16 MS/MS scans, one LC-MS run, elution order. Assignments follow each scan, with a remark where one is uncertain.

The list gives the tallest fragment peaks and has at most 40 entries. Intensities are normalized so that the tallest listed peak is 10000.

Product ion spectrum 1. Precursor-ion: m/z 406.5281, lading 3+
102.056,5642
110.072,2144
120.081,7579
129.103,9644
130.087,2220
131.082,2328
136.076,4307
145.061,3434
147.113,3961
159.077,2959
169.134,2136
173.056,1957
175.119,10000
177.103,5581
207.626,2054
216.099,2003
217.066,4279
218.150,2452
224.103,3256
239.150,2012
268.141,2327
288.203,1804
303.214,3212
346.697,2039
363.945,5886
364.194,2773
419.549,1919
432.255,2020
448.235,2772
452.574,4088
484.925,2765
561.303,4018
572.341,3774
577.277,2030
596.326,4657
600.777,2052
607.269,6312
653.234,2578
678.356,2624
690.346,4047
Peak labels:
102.056 → E immonium
175.119 → y1
268.141 → b2-NH3
288.203 → y2
448.235 → y3
577.277 → y4
Peptide call: QRPGSDEC[Carbamidomethyl]LR
Conf.: strong, 90%

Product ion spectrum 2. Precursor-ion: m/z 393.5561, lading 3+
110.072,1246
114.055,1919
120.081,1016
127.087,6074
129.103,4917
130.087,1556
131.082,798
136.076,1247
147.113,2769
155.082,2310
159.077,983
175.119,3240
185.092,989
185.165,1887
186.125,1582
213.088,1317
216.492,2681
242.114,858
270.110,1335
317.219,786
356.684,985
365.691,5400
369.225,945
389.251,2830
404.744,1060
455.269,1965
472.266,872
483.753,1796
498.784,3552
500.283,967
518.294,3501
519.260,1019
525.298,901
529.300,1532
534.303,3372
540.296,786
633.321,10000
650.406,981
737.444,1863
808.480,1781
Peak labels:
110.072 → H immonium
129.103 → y1-H2O
130.087 → y1-NH3
147.113 → y1
185.165 → a2
317.219 → y3
483.753 → y9²⁺
529.300 → y5
540.296 → y10²⁺
Peptide call: VLGKDHPDVAK
Conf.: very strong, 99%

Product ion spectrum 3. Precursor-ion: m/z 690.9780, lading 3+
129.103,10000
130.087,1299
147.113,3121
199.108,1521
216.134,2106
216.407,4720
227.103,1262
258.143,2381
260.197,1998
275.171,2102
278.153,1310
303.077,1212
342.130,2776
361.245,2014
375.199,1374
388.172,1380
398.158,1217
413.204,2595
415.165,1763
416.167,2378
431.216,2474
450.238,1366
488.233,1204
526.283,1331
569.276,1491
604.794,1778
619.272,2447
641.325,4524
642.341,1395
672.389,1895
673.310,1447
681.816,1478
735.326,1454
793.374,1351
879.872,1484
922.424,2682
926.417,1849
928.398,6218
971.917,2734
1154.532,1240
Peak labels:
199.108 → b2-NH3
216.134 → b2
375.199 → y6²⁺
619.272 → y16³⁺
735.326 → y12²⁺
879.872 → y15²⁺
928.398 → y16²⁺
971.917 → y17²⁺
Peptide call: KSPSSDSWTC[Carbamidomethyl]ADTSTERR
Conf.: strong, 90%

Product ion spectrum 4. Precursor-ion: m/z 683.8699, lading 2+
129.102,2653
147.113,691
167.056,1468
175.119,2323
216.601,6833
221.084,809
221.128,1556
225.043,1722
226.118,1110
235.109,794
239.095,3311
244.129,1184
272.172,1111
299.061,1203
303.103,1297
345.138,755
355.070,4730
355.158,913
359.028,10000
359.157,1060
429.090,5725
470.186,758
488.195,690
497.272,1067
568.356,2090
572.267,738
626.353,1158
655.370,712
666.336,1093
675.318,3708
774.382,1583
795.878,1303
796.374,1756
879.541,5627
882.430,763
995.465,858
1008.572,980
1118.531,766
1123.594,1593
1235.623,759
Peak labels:
175.119 → y1
226.118 → b2-H2O
244.129 → b2
272.172 → y2
359.157 → b3
470.186 → b4-H2O
488.195 → b4
568.356 → y5
626.353 → y11²⁺
879.541 → y8
1008.572 → y9
1123.594 → y10
Peptide call: DKDEPTLPAKPR
Conf.: very strong, 99%

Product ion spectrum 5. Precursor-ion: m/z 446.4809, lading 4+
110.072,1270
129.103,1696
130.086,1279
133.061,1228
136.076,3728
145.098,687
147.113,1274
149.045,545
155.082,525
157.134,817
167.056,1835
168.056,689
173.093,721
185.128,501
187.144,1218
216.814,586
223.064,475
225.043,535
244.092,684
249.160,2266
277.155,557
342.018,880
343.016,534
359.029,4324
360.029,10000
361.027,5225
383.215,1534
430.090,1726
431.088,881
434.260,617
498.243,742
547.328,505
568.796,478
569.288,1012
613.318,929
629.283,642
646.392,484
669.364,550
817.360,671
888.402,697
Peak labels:
110.072 → H immonium
129.103 → y1-H2O
130.086 → y1-NH3
147.113 → y1
244.092 → b2
434.260 → y4
669.364 → y12²⁺
Peptide call: DQTTSTTHINHISTVK
Conf.: strong, 90%
Probably mixed in: YLATASTMDHAR, 3+, precursor 446.22. Ions: b2 277.155, y3 383.215, y4 498.243, y5 629.283, y7 817.360, y8 888.402

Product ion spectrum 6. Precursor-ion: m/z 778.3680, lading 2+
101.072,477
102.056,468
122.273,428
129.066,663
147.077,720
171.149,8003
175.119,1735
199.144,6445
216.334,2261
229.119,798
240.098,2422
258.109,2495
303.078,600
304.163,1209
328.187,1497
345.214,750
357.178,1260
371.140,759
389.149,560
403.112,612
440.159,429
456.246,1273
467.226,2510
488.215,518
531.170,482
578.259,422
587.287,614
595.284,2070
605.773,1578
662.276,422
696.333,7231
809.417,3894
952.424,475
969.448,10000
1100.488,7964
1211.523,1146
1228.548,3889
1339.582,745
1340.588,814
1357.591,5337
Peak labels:
101.072 → Q immonium
102.056 → E immonium
171.149 → a2
175.119 → y1
199.144 → b2
229.119 → int. VE
240.098 → int. EQ-H2O
258.109 → int. EQ
304.163 → y2
328.187 → b3
357.178 → int. VEQ
371.140 → int. EQM-H2O
389.149 → int. EQM
456.246 → b4
467.226 → y3
488.215 → int. VEQM
578.259 → y4-NH3
587.287 → b5
595.284 → y4
605.773 → y9-H2O²⁺
696.333 → y5
809.417 → y6
952.424 → y7-NH3
969.448 → y7
1100.488 → y8
1211.523 → y9-NH3
1228.548 → y9
1339.582 → y10-H2O
1340.588 → y10-H2O 13C
1357.591 → y10
Peptide call: VVEQMC[Carbamidomethyl]ITQYER
Conf.: very strong, 99%

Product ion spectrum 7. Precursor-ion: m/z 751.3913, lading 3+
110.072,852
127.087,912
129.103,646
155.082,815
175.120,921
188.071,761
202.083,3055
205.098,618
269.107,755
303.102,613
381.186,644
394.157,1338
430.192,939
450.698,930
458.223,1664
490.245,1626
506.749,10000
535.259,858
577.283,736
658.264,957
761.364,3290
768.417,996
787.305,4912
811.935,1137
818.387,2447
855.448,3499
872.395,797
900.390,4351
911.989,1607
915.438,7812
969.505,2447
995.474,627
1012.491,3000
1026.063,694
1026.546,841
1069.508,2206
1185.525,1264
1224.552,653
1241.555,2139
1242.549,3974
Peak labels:
175.120 → y1
202.083 → b2
430.192 → b4
768.417 → y13²⁺
811.935 → y14²⁺
855.448 → y15²⁺
911.989 → y16²⁺
969.505 → y17²⁺
1242.549 → b12-H2O
Peptide call: SNIDISSGLEDEEPKRPLPR
Conf.: strong, 90%
Probably mixed in: HMSSSQELLGDGPPGPSSPMSR, 3+, precursor 752.01. Ions: b2 269.107, y4 490.245, y5 577.283, b6 658.264, y7 761.364, b7 787.305, y8 818.387, b8 900.390, y9 915.438, y10 1012.491, y11 1069.508, b11 1185.525

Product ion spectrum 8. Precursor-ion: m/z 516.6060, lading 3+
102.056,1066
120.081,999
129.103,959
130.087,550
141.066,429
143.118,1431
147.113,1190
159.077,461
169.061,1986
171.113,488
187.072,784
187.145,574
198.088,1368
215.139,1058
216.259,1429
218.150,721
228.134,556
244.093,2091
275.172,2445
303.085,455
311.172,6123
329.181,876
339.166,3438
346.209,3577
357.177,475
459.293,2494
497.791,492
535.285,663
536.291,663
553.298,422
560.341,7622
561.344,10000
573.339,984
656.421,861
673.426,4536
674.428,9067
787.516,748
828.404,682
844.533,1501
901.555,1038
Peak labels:
120.081 → F immonium
573.339 → y5
828.404 → b8
Peptide call: MRPSLDAGFPTVTR
Conf.: weak, 60%
Probably mixed in: EGGLLTLAGAK, 2+, precursor 515.30. Ions: y1 147.113, b2 187.072, y2 218.150, b3 244.093, y3 275.172, y4 346.209, b4 357.177, y5 459.293, y6 560.341, y7 673.426

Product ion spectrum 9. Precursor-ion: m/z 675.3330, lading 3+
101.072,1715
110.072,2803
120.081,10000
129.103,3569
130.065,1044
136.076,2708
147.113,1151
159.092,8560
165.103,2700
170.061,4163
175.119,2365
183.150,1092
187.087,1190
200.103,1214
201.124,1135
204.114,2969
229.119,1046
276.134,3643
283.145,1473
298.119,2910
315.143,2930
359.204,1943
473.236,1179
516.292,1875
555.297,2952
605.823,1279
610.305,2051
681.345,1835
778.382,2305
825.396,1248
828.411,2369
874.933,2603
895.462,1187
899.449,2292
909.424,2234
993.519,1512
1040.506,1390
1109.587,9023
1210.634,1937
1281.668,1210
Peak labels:
101.072 → Q immonium
110.072 → H immonium
120.081 → F immonium
175.119 → y1
276.134 → b2
359.204 → b6²⁺
516.292 → y5
778.382 → y7
825.396 → y14²⁺
874.933 → y15²⁺
909.424 → y8
Peptide call: FQVDKVNFHMFDVGGQR
Conf.: strong, 90%

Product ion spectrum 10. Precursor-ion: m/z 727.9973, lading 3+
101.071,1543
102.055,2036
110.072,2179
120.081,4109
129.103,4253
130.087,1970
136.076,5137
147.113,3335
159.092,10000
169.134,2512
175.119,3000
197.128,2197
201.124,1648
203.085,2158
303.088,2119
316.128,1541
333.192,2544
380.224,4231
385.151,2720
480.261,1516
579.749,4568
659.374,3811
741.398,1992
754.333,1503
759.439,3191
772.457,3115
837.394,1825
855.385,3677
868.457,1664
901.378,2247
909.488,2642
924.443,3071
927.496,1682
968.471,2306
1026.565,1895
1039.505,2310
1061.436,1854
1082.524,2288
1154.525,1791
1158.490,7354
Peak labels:
102.055 → a1
120.081 → F immonium
129.103 → y1-H2O
130.087 → y1-NH3
147.113 → y1
159.092 → W immonium
316.128 → int. NGSG
333.192 → y2
385.151 → b3-H2O
480.261 → y3
924.443 → y7
1082.524 → y9
Peptide call: ESWEPVNNGSGTSEDLFWK
Conf.: strong, 90%
Probably mixed in: EDVRPEEIADQELAEALQK, 3+, precursor 728.37. Ions: y6 659.374, y7 772.457, b7 855.385, b8 968.471, b9 1039.505

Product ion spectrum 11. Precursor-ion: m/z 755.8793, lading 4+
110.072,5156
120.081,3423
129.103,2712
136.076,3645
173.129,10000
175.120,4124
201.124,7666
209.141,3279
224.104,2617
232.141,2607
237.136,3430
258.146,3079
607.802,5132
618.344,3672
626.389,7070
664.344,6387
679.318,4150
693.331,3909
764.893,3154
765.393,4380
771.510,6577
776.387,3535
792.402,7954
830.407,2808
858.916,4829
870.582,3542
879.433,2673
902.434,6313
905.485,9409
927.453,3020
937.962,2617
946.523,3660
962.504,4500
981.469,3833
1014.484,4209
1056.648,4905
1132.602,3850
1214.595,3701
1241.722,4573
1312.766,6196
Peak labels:
110.072 → H immonium
175.120 → y1
679.318 → b7
764.893 → y13²⁺
765.393 → y13²⁺ 13C
792.402 → b8
830.407 → y14²⁺
858.916 → y15²⁺
902.434 → y16²⁺
905.485 → b9
937.962 → y17²⁺
946.523 → y8
962.504 → b10
981.469 → y18²⁺
1132.602 → y9
Peptide call: GDNVGHVIIGPSASGMGTTHWNQMLATLR
Conf.: strong, 90%

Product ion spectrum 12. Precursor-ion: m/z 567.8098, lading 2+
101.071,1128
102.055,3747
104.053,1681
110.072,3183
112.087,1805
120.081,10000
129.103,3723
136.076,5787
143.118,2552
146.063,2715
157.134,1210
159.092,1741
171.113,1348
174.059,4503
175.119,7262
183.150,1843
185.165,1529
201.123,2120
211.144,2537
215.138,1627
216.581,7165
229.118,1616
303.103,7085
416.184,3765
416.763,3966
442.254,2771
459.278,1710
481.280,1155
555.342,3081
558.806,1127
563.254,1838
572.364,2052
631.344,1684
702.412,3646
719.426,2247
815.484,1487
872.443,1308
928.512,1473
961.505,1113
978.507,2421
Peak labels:
102.055 → E immonium
104.053 → M immonium
112.087 → R-NH3 immonium
120.081 → F immonium
146.063 → a1
174.059 → b1
175.119 → y1
303.103 → b2
416.184 → b3
416.763 → y7²⁺
442.254 → y4-NH3
459.278 → y4
481.280 → y8²⁺
555.342 → y5-NH3
558.806 → p-H2O²⁺
563.254 → b4
572.364 → y5
702.412 → y6-NH3
719.426 → y6
815.484 → y7-NH3
Peptide call: [Acetyl]-MELFLAGRR
Conf.: very strong, 99%

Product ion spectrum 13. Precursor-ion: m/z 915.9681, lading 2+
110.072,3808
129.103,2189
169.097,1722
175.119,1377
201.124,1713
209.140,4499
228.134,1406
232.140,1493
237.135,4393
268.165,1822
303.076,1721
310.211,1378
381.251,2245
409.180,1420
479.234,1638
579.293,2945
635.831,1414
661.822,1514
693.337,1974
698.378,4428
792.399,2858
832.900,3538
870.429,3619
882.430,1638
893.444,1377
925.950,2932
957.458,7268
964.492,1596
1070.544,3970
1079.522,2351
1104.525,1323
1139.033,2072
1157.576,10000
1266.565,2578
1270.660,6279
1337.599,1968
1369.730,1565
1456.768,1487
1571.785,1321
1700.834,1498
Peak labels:
129.103 → y1-H2O
169.097 → b2
268.165 → b3
381.251 → b4
1266.565 → y11
1337.599 → y12
Peptide call: APVLLAGTADGNTWMWK
Conf.: strong, 90%

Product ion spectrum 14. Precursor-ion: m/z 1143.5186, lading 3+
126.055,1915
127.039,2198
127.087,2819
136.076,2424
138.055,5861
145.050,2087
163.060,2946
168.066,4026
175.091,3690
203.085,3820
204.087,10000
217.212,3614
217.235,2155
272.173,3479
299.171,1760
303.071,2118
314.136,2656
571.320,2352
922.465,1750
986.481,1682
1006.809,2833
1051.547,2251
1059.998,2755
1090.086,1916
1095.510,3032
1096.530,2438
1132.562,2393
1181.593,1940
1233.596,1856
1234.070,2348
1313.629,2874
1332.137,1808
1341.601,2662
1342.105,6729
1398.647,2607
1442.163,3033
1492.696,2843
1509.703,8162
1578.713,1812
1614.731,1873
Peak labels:
136.076 → Y immonium
175.091 → a2
203.085 → b2
272.173 → y2
571.320 → y5
922.465 → y8
1341.601 → y23²⁺
1342.105 → y23²⁺ 13C
Peptide call: AMAGDTSLSENYAFAGMYHVFDQHVDEAVPR
Conf.: weak, 60%

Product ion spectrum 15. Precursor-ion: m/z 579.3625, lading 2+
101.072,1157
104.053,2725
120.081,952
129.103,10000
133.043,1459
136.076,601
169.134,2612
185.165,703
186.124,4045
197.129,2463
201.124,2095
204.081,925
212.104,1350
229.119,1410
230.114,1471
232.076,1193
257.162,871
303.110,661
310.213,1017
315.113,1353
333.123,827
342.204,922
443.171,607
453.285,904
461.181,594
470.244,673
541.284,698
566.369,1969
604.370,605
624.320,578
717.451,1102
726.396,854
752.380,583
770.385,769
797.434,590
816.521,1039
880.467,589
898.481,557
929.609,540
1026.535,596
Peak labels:
129.103 → y1-H2O
186.124 → y2-H2O
201.124 → a2
229.119 → b2
342.204 → b3
604.370 → y6
717.451 → y7
816.521 → y8
929.609 → y9
Peptide call: DIIVLVTSLGK
Conf.: strong, 90%

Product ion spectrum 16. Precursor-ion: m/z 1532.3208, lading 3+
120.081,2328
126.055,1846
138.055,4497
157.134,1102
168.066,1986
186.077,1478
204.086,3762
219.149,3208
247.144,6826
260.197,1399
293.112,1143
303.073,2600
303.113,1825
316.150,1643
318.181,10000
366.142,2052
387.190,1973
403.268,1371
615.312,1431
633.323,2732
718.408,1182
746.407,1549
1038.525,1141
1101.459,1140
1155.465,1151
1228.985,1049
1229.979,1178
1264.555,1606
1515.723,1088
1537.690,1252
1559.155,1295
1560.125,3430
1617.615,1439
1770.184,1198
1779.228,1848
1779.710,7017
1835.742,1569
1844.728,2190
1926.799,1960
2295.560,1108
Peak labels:
120.081 → F immonium
219.149 → a2
247.144 → b2
260.197 → y2
293.112 → int. YE
316.150 → y5-H2O²⁺
318.181 → b3
387.190 → int. AISD
615.312 → b6-H2O
633.323 → b6
746.407 → b7
1038.525 → b9
1155.465 → y19²⁺
1228.985 → y20²⁺
1264.555 → y10
1537.690 → y13
1770.184 → y30-H2O²⁺
1779.228 → y30²⁺
Peptide call: FVAISDLYEPIDDGC[Carbamidomethyl]ESQVFC[Carbamidomethyl]SC[Carbamidomethyl]SYDATTHFETTC[Carbamidomethyl]NDIK
Conf.: strong, 90%

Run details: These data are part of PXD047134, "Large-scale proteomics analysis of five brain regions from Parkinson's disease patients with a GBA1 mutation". The sample under study is from Homo sapiens. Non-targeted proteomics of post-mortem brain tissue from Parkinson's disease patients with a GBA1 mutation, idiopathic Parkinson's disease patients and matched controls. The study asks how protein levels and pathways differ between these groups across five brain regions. Sample details: material: brain tissue; clinical group: idiopathic Parkinson's disease. Enzyme: trypsin. The measurements used Q Exactive HF as the mass spectrometer and HCD for fragmentation.